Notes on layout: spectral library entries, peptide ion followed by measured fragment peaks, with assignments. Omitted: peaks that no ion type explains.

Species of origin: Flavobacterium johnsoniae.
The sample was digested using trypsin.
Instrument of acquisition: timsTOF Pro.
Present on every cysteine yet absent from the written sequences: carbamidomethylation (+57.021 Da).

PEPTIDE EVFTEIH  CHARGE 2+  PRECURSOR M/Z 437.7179
```text
241.123 645 (y4-H2O^2)
269.161 909 (y2)
360.154 326 (internal-FTE-H2O)
378.164 409 (internal-FTE)
459.222 444 (b4-H2O)
499.248 229 (y4)
628.311 277 (y5-H2O)
646.316 999 (y5)
```
Confidence: 98%